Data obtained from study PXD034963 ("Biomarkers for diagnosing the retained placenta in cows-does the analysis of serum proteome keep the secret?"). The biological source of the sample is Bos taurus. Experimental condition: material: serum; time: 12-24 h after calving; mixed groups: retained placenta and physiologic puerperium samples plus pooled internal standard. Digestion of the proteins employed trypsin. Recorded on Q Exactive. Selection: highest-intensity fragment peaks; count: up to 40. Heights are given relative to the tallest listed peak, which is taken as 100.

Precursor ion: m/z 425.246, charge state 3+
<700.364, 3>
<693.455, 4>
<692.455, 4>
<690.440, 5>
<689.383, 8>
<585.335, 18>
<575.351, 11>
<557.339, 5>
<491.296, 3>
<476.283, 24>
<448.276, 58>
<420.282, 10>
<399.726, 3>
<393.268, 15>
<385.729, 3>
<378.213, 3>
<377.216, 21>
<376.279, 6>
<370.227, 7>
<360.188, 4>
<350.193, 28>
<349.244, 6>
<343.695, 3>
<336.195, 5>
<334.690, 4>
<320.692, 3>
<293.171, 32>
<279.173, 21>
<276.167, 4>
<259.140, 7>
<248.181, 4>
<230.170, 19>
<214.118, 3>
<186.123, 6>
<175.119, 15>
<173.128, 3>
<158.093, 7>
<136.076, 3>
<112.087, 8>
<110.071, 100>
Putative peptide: (tmt)-FAHNVVTTR (0.99)
PTMs: a TMT 6/10/11-plex tag on the N-terminus
Theoretical neutral mass: 1272.7142 Da
Share of listed intensity explained: 84%
Bonds covered: 7 of 8
Organism: Bos taurus
Marked peaks:
<700.364, 3> <unknown>
<693.455, 4> <unknown>
<692.455, 4> <unknown>
<690.440, 5> <unknown>
<689.383, 8> <unknown>
<585.335, 18> <b3>
<575.351, 11> <y5>
<557.339, 5> <a3>
<491.296, 3> <unknown>
<476.283, 24> <y4>
<448.276, 58> <b2>
<420.282, 10> <a2>
<399.726, 3> <b5^2+>
<393.268, 15> <unknown>
<385.729, 3> <unknown>
<378.213, 3> <unknown>
<377.216, 21> <y3>
<376.279, 6> <unknown>
<370.227, 7> <unknown>
<360.188, 4> <y3-NH3>
<350.193, 28> <b4^2+>
<349.244, 6> <a1>
<343.695, 3> <unknown>
<336.195, 5> <y6-H2O^2+>
<334.690, 4> <unknown>
<320.692, 3> <unknown>
<293.171, 32> <b3^2+>
<279.173, 21> <y5-H2O^2+>
<276.167, 4> <y2>
<259.140, 7> <y2-NH3>
<248.181, 4> <unknown>
<230.170, 19> <whole tag>
<214.118, 3> <NV internal>
<186.123, 6> <NV-CO internal>
<175.119, 15> <y1>
<173.128, 3> <unknown>
<158.093, 7> <y1-NH3>
<136.076, 3> <unknown>
<112.087, 8> <imm R-NH3>
<110.071, 100> <imm H>